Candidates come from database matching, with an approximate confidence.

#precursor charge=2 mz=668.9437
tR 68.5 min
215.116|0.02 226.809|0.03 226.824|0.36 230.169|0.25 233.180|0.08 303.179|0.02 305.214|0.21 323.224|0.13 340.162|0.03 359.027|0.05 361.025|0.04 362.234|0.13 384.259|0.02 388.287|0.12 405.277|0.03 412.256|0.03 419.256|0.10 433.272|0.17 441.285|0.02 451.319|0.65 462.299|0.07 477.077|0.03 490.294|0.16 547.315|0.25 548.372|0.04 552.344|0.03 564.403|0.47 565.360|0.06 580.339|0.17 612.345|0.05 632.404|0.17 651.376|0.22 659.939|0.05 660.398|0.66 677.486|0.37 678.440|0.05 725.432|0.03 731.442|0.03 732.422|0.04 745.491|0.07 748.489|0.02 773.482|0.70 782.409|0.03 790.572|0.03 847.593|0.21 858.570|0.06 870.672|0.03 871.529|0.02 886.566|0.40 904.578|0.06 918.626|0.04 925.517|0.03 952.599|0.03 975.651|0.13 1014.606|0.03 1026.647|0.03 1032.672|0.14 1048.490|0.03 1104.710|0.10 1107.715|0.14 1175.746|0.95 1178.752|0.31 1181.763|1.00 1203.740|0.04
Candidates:
* [TMTpro]-GGAGLLLK[TMTpro], 0.99
Chemical formula: C49[13C]14H111N11[15N]4O15
Calculated mass: 1335.8735 Da
Cleavages seen: 7 of 7
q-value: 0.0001
Organism: Bdellovibrio bacteriovorus
Order not shown by the fragments: none
Identified fragments:
215.116|0.02 [n/a] 226.809|0.03 [n/a] 226.824|0.36 [n/a] 230.169|0.25 [n/a] 233.180|0.08 [n/a] 303.179|0.02 [n/a] 305.214|0.21 [whole tag] 323.224|0.13 [n/a] 340.162|0.03 [n/a] 359.027|0.05 [n/a] 361.025|0.04 [n/a] 362.234|0.13 [b1] 384.259|0.02 [n/a] 388.287|0.12 [n/a] 405.277|0.03 [n/a] 412.256|0.03 [n/a] 419.256|0.10 [b2] 433.272|0.17 [n/a] 441.285|0.02 [n/a] 451.319|0.65 [y1] 462.299|0.07 [a3] 477.077|0.03 [n/a] 490.294|0.16 [b3] 547.315|0.25 [b4] 548.372|0.04 [n/a] 552.344|0.03 [n/a] 564.403|0.47 [y2] 565.360|0.06 [n/a] 580.339|0.17 [n/a] 612.345|0.05 [n/a] 632.404|0.17 [a5] 651.376|0.22 [n/a] 659.939|0.05 [parent-H2O++] 660.398|0.66 [b5] 677.486|0.37 [y3] 678.440|0.05 [n/a] 725.432|0.03 [n/a] 731.442|0.03 [n/a] 732.422|0.04 [n/a] 745.491|0.07 [a6] 748.489|0.02 [n/a] 773.482|0.70 [b6] 782.409|0.03 [n/a] 790.572|0.03 [y4] 847.593|0.21 [y5] 858.570|0.06 [a7] 870.672|0.03 [n/a] 871.529|0.02 [n/a] 886.566|0.40 [b7] 904.578|0.06 [n/a] 918.626|0.04 [y6] 925.517|0.03 [n/a] 952.599|0.03 [n/a] 975.651|0.13 [y7] 1014.606|0.03 [n/a] 1026.647|0.03 [n/a] 1032.672|0.14 [n/a] 1048.490|0.03 [n/a] 1104.710|0.10 [n/a] 1107.715|0.14 [n/a] 1175.746|0.95 [n/a] 1178.752|0.31 [n/a] 1181.763|1.00 [n/a] 1203.740|0.04 [n/a]

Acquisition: The sample under study is from Bdellovibrio bacteriovorus HD100. Experimental condition: strain: HD100 and K-12 MG1655; material: cell pellet; genotype: wild type; medium: Ca/HEPES buffer. The digestion used trypsin. The spectra were recorded on Orbitrap Fusion Lumos.